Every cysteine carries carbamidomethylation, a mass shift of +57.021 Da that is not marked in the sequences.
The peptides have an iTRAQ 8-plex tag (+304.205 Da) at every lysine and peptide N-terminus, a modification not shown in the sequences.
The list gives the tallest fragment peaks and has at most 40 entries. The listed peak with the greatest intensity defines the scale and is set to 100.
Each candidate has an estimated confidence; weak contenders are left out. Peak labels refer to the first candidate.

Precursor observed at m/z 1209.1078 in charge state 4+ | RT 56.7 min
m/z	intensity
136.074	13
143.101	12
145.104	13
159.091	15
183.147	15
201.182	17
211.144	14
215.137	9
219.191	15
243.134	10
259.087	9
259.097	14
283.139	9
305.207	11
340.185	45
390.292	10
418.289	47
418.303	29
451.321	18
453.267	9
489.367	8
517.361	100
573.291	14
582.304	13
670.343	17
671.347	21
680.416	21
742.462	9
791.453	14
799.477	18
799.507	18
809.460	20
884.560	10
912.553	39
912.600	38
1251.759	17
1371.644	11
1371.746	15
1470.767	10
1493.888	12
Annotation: 451.321 y(1) +K, 680.416 y(3) +TQ, 809.460 y(4) +E, 1470.767 y(10), 418.303 b(1) +I, 517.361 b(2) +V, 742.462 b(4) +PQ, 799.507 b(5) +G, 912.600 b(6) +I, 1251.759 b(9) +PLE, 1493.888 b(11) +IE, 791.453 y(4)-H2O, 453.267 y(5)-NH3(2+), 489.367 a(2), 183.147 int IP-CO, 211.144 int IP, 215.137 int LE-CO, 243.134 int LE, 283.139 int PQG, 340.185 int PLE, 136.074 Imm-Y, 159.091 Imm-W
Peptide matches:
* IVPQGIPLEIEFSDENPLECASSSEWMVYGDNIETQK - 0.90
Elemental formula: C199[13C]14H330N50[15N]2O71S2
Calculated monoisotopic mass: 4832.3662 Da
Share of listed intensity explained: 60%
Backbone bonds with an ion: 11 of 36
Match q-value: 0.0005
From protein: Uncharacterized protein (Ahy_A05g023778, A0A445D4D6)
Position in protein: 103-139
Measured neutral mass: 4832.402 Da
Stretches of unproven order: P3-Q4, P7-E9, I10-E11, F12-M27, V28-I33, T35-Q36

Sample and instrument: The sample analysed here came from Arachis hypogaea. Recorded for this sample: run type: fraction series; material: shell; extract: high-pH reversed-phase peptide fraction; itraq channels: mixed treatment conditions. The enzyme used for digestion was trypsin. Analysis was carried out on TripleTOF 5600.